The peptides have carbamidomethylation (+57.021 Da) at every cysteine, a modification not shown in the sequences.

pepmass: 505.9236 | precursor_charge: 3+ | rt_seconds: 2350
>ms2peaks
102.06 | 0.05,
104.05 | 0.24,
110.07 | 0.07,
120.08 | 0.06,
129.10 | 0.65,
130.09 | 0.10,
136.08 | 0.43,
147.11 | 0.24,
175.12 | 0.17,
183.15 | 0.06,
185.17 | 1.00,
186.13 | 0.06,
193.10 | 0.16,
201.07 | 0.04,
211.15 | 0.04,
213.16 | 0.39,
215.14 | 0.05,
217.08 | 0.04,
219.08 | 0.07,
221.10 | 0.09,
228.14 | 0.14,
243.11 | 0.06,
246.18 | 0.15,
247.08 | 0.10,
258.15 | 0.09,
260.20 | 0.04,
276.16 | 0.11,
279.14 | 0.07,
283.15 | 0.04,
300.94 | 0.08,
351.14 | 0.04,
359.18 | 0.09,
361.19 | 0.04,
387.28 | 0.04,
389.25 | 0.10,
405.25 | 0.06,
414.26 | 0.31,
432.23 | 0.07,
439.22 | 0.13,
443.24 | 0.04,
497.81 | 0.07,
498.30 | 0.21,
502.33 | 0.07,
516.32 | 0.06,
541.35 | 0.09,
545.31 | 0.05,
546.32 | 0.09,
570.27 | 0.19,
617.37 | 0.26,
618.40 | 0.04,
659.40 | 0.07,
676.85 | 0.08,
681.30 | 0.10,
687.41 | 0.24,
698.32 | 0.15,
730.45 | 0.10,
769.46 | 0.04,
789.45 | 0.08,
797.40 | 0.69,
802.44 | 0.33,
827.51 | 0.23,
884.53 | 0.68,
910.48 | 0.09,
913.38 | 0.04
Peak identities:
147.11,y1 +K
276.16,y2 +E
389.25,y3 +L
502.33,y4 +I
676.85,y11++
913.38,b7
129.10,y1-H2O
130.09,y1-NH3
258.15,y2-H2O
283.15,a2
102.06,imm(E)
120.08,imm(F)
136.08,imm(Y)
Possible identities:
* YFRDESDTILEK (90%)
Modifications: none
Elemental formula: C67H102N16O24
Backbone bonds with an ion: 6 of 11
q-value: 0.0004
Protein match: Transglutaminase family protein (RAK27_00225, A0AAW9JTR6)
Protein positions: 200-211
Organism: Carnobacterium maltaromaticum
Measured neutral mass: 1514.749 Da
Probable second peptide in the scan: KGPLTEVLR, charge 2, m/z 506.82; its peaks: y1 175.12, b2 186.13, y3 387.28, y4 516.32, y5 617.37, y6 730.45, y7 827.51, y8 884.53

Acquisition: The sample: material: bacterial cells; medium: meat simulation medium; time: exponential growth phase. Proteins were proteolysed with trypsin. These are HCD spectra acquired on Q Exactive HF-X.